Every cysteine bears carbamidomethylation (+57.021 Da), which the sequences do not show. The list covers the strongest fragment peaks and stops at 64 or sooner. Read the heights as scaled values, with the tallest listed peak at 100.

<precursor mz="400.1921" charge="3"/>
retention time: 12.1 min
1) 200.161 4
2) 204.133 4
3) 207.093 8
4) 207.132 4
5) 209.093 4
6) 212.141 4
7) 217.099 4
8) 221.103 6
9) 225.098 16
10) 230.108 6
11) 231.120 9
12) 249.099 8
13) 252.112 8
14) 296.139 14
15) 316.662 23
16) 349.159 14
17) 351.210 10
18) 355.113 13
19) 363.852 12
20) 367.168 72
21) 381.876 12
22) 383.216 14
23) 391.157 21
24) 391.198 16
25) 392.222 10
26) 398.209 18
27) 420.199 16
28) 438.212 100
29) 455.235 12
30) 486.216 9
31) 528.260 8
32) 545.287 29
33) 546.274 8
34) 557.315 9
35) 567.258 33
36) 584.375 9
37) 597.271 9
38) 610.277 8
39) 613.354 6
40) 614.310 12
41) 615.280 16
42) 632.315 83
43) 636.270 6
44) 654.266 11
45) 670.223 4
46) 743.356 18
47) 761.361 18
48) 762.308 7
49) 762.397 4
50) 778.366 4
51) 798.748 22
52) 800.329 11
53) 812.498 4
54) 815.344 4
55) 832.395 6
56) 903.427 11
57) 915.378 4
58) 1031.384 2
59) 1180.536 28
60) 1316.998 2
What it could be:
- HSAAAESFNHK (confident, 99%)
Molecular formula: C51H75N17O17
Theoretical neutral mass: 1197.5527 Da
Mass error: +1.5 ppm
Share of listed intensity explained: 60%
Precursor neutral mass: 1197.554 Da
Marked peaks: 225.10: b2; 296.14: b3; 316.66: y5^2; 349.16: b4-H2O; 367.17: b4; 398.21: y3; 420.20: b5-H2O; 438.21: b5; 528.26: y4-NH3; 545.29: y4; 567.26: b6; 614.31: y5-H2O; 615.28: y5-NH3; 632.32: y5; 636.27: b7-H2O; 743.36: y6-H2O; 761.36: y6; 832.40: y7; 903.43: y8; 915.38: b9

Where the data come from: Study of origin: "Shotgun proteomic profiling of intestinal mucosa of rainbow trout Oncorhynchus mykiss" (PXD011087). In terms of species, the sample is from Oncorhynchus mykiss. Recorded for this sample: material: posterior intestinal mucosa; treatment: mock exposure (sterile tryptic soya broth); time: 3 days post exposure; extract: FASP tryptic digest. The protease used was trypsin. Instrument for these spectra: TripleTOF 5600.